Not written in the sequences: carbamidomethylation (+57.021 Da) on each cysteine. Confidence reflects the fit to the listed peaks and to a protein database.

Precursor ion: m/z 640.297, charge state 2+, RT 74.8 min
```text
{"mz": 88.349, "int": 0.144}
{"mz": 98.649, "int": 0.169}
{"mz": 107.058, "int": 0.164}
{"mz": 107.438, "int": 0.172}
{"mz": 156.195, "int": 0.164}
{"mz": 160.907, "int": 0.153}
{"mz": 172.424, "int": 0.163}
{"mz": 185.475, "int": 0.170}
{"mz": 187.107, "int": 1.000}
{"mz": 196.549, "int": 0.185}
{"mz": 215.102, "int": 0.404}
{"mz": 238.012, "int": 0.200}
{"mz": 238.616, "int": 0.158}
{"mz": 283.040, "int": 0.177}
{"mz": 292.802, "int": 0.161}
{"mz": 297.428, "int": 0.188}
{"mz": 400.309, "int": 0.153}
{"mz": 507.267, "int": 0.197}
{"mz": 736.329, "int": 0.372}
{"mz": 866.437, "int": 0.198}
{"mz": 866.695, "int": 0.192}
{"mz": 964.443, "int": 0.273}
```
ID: DVTDINDAFNR
Chance of being right: 0.90
Monoisotopic mass: 1278.5840 Da; Bonds covered: 4 of 10; Protein: Beta-hexosaminidase (HEXB, A0A671W3X0); Protein's organism: Sparus aurata; Order not fixed by the main ion series: D1-V2, D4-I5, N6-D7, A8-R11
Marked peaks:
187.107 → a2
215.102 → b2
736.329 → y6
964.443 → y8
507.267 → y4

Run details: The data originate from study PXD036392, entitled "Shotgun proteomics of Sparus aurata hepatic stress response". Species of origin: Sparus aurata. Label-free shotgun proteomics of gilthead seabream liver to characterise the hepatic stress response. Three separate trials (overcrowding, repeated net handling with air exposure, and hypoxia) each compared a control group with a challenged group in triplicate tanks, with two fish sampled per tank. Sample conditions: material: liver; trial: overcrowding; time: 54 days. Peptides were produced with trypsin as the protease. The spectra were recorded on Q Exactive.